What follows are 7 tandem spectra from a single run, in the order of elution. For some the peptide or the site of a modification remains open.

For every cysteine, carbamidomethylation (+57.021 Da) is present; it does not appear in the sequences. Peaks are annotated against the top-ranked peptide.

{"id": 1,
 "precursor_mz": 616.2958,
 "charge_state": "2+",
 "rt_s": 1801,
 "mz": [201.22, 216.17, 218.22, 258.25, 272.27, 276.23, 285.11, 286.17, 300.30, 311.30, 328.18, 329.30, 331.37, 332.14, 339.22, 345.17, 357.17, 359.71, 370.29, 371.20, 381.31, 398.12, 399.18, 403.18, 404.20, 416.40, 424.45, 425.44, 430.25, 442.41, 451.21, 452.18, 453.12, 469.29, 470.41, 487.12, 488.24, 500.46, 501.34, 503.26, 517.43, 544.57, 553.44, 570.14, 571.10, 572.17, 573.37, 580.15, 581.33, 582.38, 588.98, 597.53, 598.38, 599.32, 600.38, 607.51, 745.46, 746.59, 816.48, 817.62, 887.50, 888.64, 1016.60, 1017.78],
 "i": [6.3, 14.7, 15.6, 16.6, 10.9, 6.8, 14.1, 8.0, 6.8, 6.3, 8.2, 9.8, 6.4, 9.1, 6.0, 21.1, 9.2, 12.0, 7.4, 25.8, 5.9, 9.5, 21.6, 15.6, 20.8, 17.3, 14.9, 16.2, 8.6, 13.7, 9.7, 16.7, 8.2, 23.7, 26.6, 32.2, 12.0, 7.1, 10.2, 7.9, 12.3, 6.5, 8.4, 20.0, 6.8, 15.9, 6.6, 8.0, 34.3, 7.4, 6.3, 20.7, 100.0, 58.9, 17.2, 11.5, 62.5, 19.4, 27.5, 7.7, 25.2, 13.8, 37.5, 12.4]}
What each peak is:
mz,ion
276.23,y(2)
745.46,y(7)
816.48,y(8)
887.50,y(9)
1016.60,y(10)
216.17,b(2)
345.17,b(3)
487.12,b(5)
258.25,y(2)-H2O
328.18,b(3)-NH3
399.18,b(4)-NH3
469.29,b(5)-H2O
607.51,prec-H2O++
488.24,b(5) isotope
746.59,y(7) isotope
817.62,y(8) isotope
888.64,y(9) isotope
1017.78,y(10) isotope
What it could be:
#1 SQEAAPAATEEK | probable, 85%

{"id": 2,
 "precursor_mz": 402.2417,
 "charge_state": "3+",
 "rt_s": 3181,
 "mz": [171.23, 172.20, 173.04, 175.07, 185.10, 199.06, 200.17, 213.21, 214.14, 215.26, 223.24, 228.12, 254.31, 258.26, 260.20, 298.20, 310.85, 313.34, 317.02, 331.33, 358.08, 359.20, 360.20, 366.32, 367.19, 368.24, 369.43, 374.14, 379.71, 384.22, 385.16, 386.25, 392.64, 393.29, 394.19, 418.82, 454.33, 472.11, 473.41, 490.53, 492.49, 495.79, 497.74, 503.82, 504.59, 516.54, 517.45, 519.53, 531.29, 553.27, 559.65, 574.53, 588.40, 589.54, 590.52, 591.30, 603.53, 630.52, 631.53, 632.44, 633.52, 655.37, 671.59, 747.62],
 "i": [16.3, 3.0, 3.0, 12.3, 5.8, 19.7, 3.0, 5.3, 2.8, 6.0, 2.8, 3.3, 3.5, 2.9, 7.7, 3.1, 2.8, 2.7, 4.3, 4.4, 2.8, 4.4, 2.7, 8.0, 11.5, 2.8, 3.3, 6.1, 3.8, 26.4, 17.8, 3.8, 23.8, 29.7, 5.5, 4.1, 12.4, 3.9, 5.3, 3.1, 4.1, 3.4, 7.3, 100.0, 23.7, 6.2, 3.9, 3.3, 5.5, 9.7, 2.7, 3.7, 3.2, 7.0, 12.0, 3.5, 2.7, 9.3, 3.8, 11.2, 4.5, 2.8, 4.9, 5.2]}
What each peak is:
mz,ion
260.20,y(2)
503.82,y(10)++
553.27,y(11)++
199.06,b(2)
298.20,b(3)
367.19,b(8)++
171.23,a(2)
454.33,y(9)++ or y(4)-H2O
What it could be:
#1 VVVAGGLHPDLK | secure, 99%

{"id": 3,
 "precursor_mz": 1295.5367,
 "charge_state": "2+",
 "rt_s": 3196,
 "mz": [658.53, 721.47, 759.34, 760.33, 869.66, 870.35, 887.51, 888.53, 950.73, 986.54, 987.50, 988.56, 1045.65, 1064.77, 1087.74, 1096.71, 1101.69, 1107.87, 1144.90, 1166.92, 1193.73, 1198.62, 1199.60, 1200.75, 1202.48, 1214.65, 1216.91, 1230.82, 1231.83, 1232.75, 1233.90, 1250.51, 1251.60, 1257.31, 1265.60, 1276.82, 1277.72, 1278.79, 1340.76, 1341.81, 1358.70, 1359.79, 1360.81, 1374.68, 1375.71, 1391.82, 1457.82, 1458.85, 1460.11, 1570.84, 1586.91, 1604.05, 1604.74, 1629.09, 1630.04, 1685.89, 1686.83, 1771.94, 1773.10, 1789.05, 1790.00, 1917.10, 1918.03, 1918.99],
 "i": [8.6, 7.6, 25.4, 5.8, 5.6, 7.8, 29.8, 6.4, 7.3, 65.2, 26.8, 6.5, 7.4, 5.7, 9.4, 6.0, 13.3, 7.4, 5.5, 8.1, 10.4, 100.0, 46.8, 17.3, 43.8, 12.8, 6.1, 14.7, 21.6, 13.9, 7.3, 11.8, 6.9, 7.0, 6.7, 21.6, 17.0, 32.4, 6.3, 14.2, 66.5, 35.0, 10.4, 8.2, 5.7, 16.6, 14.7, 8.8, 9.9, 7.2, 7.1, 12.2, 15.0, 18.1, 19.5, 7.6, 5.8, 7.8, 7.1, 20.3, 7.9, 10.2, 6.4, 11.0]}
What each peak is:
mz,ion
658.53,y(5)
759.34,y(6)
887.51,y(7)
986.54,y(8)
1101.69,y(9)
1198.62,y(10)
1358.70,y(11)
1457.82,y(12)
1789.05,y(15)
1917.10,y(17)
1096.71,y(19)++
1202.48,y(21)++
1604.74,b(15)
869.66,y(7)-H2O
870.35,y(7)-NH3
1340.76,y(11)-H2O
1771.94,y(15)-NH3
1087.74,y(19)-H2O++
1193.73,y(21)-H2O++
1214.65,b(12)-H2O
1374.68,b(13)-H2O
1586.91,b(15)-H2O
1685.89,b(16)-H2O
760.33,y(6) isotope
888.53,y(7) isotope
987.50,y(8) isotope
1199.60,y(10) isotope
1359.79,y(11) isotope
1458.85,y(12) isotope
1773.10,y(15)-NH3 isotope
1790.00,y(15) isotope
1918.03,y(17) isotope
What it could be:
#1 ADVLN[+0.9840]CGACGNVCPDVQTCHEGR | uncertain, 45%
#2 ADVLNCGACGN[+0.9840]VCPDVQTCHEGR | outside chance, 35%
#3 ADVLNCGACGNVCPDVQTCHEGR as its M+1 isotope | outside chance, 10%

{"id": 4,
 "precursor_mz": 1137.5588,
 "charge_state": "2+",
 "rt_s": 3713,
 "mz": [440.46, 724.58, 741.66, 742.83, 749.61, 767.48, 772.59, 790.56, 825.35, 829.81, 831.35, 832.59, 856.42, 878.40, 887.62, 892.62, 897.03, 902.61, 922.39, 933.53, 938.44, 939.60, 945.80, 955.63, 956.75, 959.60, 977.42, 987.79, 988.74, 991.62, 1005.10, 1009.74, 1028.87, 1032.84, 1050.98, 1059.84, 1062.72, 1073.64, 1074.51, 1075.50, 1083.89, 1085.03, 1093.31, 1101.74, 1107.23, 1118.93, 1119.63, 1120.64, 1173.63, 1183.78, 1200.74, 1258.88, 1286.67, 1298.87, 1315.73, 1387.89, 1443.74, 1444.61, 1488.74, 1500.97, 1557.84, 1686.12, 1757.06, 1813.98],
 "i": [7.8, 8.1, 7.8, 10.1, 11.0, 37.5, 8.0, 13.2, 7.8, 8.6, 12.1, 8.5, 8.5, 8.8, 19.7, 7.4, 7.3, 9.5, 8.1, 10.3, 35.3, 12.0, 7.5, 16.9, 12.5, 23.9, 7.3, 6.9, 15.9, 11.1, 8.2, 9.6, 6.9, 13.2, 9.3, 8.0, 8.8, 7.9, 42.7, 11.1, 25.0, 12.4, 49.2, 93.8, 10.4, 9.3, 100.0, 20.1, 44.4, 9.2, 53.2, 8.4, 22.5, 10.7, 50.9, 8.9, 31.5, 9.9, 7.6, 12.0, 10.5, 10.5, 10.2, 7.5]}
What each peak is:
mz,ion
831.35,y(8)
902.61,y(9)
959.60,y(10)
1074.51,y(11)
1173.63,y(12)
1286.67,y(13)
1387.89,y(14)
1488.74,y(15)
887.62,b(8)
988.74,b(9)
1101.74,b(10)
1200.74,b(11)
1315.73,b(12)
1443.74,b(14)
1500.97,b(15)
1557.84,b(16)
1686.12,b(17)
1813.98,b(18)
1028.87,b(20)++
1093.31,b(21)++
1183.78,b(11)-NH3
1298.87,b(12)-NH3
1073.64,a(10)
1075.50,y(11) isotope
1444.61,b(14) isotope
What it could be:
#1 ITVDKDNTTIVDGAGGQQEIEA | secure, 99%

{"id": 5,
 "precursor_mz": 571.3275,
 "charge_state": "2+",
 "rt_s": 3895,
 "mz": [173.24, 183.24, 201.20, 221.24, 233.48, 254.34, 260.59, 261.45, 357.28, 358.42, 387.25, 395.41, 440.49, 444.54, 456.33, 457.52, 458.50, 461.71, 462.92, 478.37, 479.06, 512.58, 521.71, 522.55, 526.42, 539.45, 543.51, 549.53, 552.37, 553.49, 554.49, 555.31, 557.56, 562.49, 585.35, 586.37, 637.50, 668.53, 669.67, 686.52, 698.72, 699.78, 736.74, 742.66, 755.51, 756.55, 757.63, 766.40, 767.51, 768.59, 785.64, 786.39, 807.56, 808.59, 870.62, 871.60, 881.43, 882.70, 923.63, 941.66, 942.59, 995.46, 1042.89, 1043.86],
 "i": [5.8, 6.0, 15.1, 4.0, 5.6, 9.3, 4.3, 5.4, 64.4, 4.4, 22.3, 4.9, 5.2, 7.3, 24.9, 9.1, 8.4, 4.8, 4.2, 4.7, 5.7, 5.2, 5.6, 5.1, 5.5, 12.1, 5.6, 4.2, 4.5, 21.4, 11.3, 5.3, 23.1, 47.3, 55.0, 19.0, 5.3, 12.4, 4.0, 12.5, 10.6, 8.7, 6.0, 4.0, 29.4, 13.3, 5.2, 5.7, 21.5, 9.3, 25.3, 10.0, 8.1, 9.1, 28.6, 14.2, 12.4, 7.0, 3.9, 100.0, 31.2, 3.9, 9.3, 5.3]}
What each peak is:
mz,ion
357.28,y(3)
456.33,y(4)
585.35,y(5)
698.72,y(6)
755.51,y(7)
870.62,y(8)
941.66,y(9)
1042.89,y(10)
201.20,b(2)
387.25,b(4)
557.56,b(6)
686.52,b(7)
785.64,b(8)
882.70,b(9)
995.46,b(10)
923.63,y(9)-H2O
183.24,b(2)-H2O
254.34,b(3)-H2O
539.45,b(6)-H2O
668.53,b(7)-H2O
767.51,b(8)-H2O
173.24,a(2)
562.49,prec-H2O++
358.42,y(3) isotope
457.52,y(4) isotope
586.37,y(5) isotope
669.67,b(7)-H2O isotope
756.55,y(7) isotope
768.59,b(8)-H2O isotope
871.60,y(8) isotope
942.59,y(9) isotope
1043.86,y(10) isotope
What it could be:
#1 VTADGIEVPLK | secure, 99%

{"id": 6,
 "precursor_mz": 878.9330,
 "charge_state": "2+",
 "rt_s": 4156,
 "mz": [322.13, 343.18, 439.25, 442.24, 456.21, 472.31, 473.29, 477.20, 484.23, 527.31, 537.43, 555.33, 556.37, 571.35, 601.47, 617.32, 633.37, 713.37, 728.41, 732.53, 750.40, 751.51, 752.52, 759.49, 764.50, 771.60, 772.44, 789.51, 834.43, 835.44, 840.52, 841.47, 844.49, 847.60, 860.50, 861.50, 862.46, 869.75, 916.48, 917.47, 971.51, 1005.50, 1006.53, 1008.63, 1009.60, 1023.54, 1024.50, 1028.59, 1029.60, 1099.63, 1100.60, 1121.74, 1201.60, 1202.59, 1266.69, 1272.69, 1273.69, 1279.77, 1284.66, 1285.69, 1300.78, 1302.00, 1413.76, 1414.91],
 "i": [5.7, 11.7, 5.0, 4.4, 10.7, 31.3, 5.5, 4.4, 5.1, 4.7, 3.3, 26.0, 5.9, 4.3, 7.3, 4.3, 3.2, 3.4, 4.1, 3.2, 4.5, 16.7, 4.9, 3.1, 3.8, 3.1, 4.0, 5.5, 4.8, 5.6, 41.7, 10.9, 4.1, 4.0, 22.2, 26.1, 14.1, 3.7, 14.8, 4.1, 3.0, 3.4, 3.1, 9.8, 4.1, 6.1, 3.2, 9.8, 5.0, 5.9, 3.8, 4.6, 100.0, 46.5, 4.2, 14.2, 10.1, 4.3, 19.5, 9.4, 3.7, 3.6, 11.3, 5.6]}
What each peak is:
mz,ion
472.31,y(4)
571.35,y(5)
840.52,y(8)
971.51,y(9)
1028.59,y(10)
1099.63,y(11)
1413.76,y(13)
343.18,b(3)
728.41,b(6)
916.48,b(8)
1284.66,b(12)
1266.69,b(12)-H2O
473.29,y(4) isotope
841.47,y(8) isotope
917.47,b(8) isotope
1029.60,y(10) isotope
1100.60,y(11) isotope
1285.69,b(12) isotope
1414.91,y(13) isotope
What it could be:
#1 VQDWQAGMPTAVPVTR as its M+1 isotope | probable, 90%

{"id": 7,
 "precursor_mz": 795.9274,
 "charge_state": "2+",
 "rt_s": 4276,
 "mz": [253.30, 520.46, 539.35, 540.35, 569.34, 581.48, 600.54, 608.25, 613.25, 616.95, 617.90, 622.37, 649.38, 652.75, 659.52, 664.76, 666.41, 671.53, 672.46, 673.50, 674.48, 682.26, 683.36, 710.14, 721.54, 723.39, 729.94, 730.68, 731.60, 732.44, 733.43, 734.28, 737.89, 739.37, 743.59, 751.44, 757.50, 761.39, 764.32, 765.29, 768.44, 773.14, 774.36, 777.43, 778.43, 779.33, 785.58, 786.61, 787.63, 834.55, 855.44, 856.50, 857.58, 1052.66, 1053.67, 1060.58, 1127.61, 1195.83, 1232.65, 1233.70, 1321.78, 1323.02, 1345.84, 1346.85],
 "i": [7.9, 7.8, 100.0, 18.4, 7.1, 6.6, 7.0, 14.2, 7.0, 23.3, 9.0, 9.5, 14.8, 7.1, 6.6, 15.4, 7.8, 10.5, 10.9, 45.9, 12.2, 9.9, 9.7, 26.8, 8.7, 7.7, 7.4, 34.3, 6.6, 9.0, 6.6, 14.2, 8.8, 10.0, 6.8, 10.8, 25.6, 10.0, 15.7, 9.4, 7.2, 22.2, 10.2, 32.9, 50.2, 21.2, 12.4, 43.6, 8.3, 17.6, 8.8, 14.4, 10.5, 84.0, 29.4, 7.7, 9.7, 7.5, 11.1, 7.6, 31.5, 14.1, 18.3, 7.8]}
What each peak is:
mz,ion
757.50,y(7)
1052.66,y(10)
1321.78,y(13)
539.35,b(5)
834.55,b(8)
1060.58,b(10)
581.48,b(11)++
1232.65,b(12)
616.95,b(12)++
1345.84,b(13)
673.50,b(13)++
253.30,b(2)-NH3
730.68,b(14)++ or y(14)-H2O++
786.61,prec-H2O++
540.35,b(5) isotope
1053.67,y(10) isotope
1233.70,b(12) isotope
1346.85,b(13) isotope
What it could be:
#1 LRPGDPPTPETAINL | secure, 99%

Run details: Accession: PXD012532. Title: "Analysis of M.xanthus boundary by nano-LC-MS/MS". The sample originates from Myxococcus xanthus DK 1622. Proteomics of Myxococcus xanthus colony boundaries formed between wild-type DK1622 and the incompatible immunity mutant ΔMXAN_0049 on agar plates. Cells from the boundary zone are compared with cells from non-boundary interaction zones (DK1622 against DK1622 and ΔMXAN_0049 against ΔMXAN_0049), with three biological replicates each. Sample details: strain: DK1622; material: colony cells from interaction zone; medium: CTT agar (1.5%); pairing: wild type with wild type (non-boundary); genotype: wild type. Enzyme: trypsin. Spectra were acquired by CID fragmentation; the instrument was LTQ Orbitrap Velos. MS2 resolution: low (0.5 m/z tolerance).